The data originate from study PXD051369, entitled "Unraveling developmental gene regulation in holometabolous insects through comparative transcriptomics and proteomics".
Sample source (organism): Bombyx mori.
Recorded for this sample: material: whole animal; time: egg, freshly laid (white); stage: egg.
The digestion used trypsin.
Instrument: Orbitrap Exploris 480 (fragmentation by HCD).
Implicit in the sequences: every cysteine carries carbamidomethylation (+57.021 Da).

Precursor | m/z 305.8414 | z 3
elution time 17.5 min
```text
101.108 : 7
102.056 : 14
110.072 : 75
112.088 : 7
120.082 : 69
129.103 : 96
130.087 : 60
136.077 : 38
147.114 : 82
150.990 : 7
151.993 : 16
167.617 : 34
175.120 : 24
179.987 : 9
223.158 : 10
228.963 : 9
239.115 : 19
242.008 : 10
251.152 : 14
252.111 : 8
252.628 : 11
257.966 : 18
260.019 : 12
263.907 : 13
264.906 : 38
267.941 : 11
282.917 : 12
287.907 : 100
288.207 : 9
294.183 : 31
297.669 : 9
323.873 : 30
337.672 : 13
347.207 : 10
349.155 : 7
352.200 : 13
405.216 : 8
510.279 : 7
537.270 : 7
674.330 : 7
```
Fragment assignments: y1 +K (147.114), y2 +F (294.183), y4 +NE (537.270), y5 +H (674.330), y5++ (337.672), y1-H2O (129.103), y1-NH3 (130.087), y3-H2O (405.216), a1 (101.108), immonium E (102.056), immonium H (110.072), immonium F (120.082)
Candidate: KLHNEFK - strong
Elemental formula: C42H66N12O11 | Calculated monoisotopic mass: 914.4974 Da | Precursor error: +5.4 ppm | Share of listed intensity explained: 48% | Neutral mass: 914.502 Da | Order not shown by the fragments: K1-L2, N4-E5